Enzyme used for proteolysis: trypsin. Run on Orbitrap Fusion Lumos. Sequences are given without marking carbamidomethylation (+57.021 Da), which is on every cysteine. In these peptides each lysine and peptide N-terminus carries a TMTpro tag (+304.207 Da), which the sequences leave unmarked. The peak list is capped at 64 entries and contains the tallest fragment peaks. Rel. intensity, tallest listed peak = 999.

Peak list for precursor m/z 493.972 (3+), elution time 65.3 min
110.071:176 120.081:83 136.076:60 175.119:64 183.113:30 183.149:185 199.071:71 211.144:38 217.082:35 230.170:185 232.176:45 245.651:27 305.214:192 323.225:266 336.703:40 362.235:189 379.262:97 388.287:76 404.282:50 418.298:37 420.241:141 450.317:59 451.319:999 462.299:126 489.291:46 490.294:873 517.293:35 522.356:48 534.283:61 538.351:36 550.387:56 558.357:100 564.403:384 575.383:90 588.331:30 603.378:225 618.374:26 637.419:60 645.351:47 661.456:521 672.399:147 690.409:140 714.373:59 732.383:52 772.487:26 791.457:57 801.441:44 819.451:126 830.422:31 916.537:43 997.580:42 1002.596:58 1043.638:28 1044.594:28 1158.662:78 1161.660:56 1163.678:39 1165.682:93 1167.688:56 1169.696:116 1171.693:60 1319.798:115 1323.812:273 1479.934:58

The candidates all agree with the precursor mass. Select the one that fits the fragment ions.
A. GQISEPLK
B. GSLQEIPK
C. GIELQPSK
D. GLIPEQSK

A, i.e. GQISEPLK. The b and y ions that match come to 8 for A, 5 for B, 3 for C and 3 for D.

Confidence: 99%
Assignments:
* 451.319 = y1 +K
* 564.403 = y2 +L
* 661.456 = y3 +P
* 362.235 = b1 +G
* 490.294 = b2 +Q
* 603.378 = b3 +I
* 690.409 = b4 +S
* 819.451 = b5 +E
* 772.487 = y4-H2O
* 672.399 = b4-H2O
* 801.441 = b5-H2O
* 462.299 = a2
* 575.383 = a3
* 791.457 = a5
* 183.149 = int PL-CO
* 199.071 = int SE-H2O
* 211.144 = int PL
* 217.082 = int SE
* 305.214 = intact tag
Probably mixed in: DPAGSISVK [z=3] - b2 517.293, y2 550.387, b3 588.331, y3 637.419, b4 645.351, b5 732.383